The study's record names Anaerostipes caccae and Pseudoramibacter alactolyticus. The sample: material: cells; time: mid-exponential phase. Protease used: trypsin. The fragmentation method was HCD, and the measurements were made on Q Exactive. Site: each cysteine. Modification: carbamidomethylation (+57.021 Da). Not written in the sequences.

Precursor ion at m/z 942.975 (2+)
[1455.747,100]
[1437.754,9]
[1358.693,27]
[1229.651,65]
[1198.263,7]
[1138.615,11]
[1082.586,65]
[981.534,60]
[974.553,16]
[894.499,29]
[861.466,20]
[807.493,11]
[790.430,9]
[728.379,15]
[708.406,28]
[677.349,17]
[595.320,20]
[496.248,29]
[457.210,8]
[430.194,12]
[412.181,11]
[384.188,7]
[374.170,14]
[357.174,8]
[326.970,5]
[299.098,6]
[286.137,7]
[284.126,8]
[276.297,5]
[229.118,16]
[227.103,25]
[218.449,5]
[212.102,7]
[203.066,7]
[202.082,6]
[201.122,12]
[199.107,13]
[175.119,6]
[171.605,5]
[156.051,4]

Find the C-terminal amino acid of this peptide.
Arginine, symbol R.

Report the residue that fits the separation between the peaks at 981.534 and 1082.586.
A difference of 101.052 is observed; it matches threonine (T), residue mass 101.048.

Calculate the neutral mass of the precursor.
1883.935 Da, from (m/z − 1.00728) × 2.

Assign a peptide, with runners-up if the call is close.
LDSNPEFTSSVIVSYAR
Confidence in the match: confident
Close rivals: none in contention

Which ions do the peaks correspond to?
175.119 y1 | 199.107 int. PE-CO | 201.122 a2 | 202.082 int. SN | 203.066 int. DS | 212.102 int. NP | 227.103 int. PE | 229.118 b2 | 374.170 int. PEF | 412.181 b4-H2O | 430.194 b4 | 496.248 y4 | 595.320 y5 | 708.406 y6 | 728.379 y13²⁺ | 894.499 y8 | 981.534 y9 | 1082.586 y10 | 1229.651 y11 | 1358.693 y12 | 1455.747 y13

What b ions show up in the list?
b2 and b4.

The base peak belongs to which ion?
The peak at m/z 1455.747 is the ion y13, which here means the last 13 residues (PEFTSSVIVSYAR), charge 1+.